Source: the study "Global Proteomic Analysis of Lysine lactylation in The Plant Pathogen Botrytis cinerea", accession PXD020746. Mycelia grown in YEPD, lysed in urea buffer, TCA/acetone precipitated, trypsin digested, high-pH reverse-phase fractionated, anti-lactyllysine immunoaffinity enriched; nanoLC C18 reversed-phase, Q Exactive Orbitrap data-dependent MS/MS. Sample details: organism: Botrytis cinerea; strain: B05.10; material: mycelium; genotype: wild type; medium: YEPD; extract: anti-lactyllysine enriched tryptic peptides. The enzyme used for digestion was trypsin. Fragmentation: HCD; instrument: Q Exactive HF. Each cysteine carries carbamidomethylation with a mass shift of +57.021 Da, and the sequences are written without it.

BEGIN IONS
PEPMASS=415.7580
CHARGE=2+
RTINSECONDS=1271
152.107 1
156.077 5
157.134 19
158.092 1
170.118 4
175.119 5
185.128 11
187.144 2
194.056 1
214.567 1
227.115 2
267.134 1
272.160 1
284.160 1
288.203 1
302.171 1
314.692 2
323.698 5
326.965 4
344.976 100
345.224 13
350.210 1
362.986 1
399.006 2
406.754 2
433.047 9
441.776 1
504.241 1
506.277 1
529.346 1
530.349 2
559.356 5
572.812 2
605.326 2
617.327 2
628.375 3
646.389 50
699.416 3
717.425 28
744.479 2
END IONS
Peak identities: y1 +R = 175.119, y2 +L = 288.203, y3 +G = 345.224, y4 +K(hib) = 559.356, y5 +S = 646.389, y5 2+ = 323.698, y6 +A = 717.425, b2 +LA = 185.128, b3 +S = 272.160, y1-NH3 = 158.092, y5-H2O = 628.375, y5-H2O 2+ = 314.692, y6-H2O = 699.416, y6-H2O 2+ = 350.210, a2 = 157.134, precursor-H2O 2+ = 406.754, internal SK(hib)-H2O = 284.160, internal SK(hib) = 302.171
Best match: LASK(hib)GLR [very likely]
PTMs: hydroxyisobutyrylation on K4 | Matched intensity: 51% | Neutral mass: 829.501 Da | Residues whose order the peaks leave open: none